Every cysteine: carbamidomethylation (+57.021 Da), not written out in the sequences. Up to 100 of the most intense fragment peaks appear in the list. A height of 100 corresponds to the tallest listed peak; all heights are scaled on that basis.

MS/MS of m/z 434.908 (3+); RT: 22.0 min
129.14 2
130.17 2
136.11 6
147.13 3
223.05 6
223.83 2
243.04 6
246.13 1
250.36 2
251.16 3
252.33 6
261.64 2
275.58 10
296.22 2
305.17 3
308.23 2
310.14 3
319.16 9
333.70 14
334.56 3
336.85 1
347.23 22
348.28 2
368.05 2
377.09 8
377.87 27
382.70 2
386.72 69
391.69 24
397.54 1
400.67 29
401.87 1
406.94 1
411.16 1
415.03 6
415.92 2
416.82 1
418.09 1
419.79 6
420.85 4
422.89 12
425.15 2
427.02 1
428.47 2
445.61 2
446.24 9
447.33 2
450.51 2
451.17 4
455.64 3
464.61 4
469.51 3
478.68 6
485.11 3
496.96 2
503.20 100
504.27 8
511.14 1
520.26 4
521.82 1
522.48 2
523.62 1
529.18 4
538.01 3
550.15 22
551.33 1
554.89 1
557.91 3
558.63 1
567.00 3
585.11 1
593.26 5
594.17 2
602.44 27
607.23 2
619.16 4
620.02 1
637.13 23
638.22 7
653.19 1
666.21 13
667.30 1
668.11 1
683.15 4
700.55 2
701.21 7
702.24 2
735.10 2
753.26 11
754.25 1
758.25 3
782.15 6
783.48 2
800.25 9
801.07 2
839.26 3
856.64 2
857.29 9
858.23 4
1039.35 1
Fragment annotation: y1 at 147.13 | b5++ at 275.58 | b6++ at 319.16 | y6++ at 333.70 | y3 at 347.23 | y7++ at 377.09 | b7-H2O++ at 391.69 | b7++ at 400.67 | y4 at 446.24 | y4 13C at 447.33 | b9++ at 478.68 | y5-H2O at 485.11 | y5 at 503.20 | y5 13C at 504.27 | b10++ at 529.18 | b5 at 550.15 | b5 13C at 551.33 | y11++ at 602.44 | b6-H2O at 619.16 | b6-H2O 13C at 620.02 | b6 at 637.13 | b6 13C at 638.22 | y6 at 666.21 | y6 13C at 667.30 | y7 at 753.26 | y7 13C at 754.25 | b7 at 800.25 | b7 13C at 801.07 | b8-H2O at 839.26 | b8 at 857.29 | b8 13C at 858.23
Peptide: VAHLESYGVTVK (confidence 0.99)
Modified residues: none
Molecular formula: C59H95N15O18
Calculated mass: 1301.6980 Da
Matched intensity: 58%
Cleavages seen: 8 of 11
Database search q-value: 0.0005
Protein: 3-oxoacyl-[acyl-carrier-protein] reductase (C8U37_10975, A0A2T5IKF3)
Location: 45-56
Taxon: Trichococcus patagoniensis
Precursor neutral mass: 1301.702 Da

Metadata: Organism: Trichococcus patagoniensis. Sample details: strain: DSM 18806T; material: cells; treatment: growth at 30 °C; extract: French press lysate, in-gel tryptic digest; fraction: gel slice c. Enzyme used for proteolysis: trypsin. Recorded with CID fragmentation (instrument: LTQ Orbitrap). The fragment scans are low resolution (about ±0.5 m/z).